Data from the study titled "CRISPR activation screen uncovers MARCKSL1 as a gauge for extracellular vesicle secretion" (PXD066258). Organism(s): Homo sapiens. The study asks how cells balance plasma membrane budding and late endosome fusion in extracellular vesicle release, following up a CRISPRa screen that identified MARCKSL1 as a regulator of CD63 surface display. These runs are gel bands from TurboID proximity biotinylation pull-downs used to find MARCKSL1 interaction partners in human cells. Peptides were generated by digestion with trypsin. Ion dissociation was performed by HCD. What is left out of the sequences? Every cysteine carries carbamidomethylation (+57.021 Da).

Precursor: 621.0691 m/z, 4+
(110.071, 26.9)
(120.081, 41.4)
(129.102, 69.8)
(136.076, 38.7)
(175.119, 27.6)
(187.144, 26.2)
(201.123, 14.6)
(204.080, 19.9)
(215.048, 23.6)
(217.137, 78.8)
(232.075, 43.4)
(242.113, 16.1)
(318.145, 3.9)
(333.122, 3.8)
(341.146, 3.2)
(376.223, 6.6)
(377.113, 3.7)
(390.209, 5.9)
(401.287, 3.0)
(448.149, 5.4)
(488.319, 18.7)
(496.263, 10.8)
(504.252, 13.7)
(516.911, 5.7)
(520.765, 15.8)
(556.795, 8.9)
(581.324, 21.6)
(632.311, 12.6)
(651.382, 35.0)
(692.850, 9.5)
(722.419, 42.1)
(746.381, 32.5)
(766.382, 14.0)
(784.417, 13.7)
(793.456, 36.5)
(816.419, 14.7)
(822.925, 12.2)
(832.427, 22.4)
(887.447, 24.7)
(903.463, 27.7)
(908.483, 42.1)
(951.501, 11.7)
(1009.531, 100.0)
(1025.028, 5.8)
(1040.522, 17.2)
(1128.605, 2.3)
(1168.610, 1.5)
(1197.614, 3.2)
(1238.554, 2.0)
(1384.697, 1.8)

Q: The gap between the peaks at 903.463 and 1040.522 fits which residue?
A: The gap comes to 137.059. The residue that fits is histidine (H), residue mass 137.059.

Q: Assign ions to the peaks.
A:
m/z 175.12: y1 +R
m/z 390.21: y3 +SQ
m/z 504.25: y4 +N
m/z 632.31: y5 +Q
m/z 832.43: y7 +SL
m/z 903.46: y8 +A
m/z 1040.52: y9 +H
m/z 520.77: y9^2
m/z 1168.61: y10 +K
m/z 1384.70: y12 +SE
m/z 692.85: y12^2
m/z 766.38: y13^2 +F
m/z 822.93: y14^2 +L
m/z 887.45: y15^2 +E
m/z 951.50: y16^2 +K
m/z 1025.03: y17^2 +F
m/z 746.38: y19^3 +ST
m/z 816.42: b14-18^2
m/z 217.14: a2
m/z 201.12: int(LS)
m/z 110.07: imm(H)
m/z 120.08: imm(F)

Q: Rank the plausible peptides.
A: MLSTFKELFSEKHASLQNSQR, secure, 99%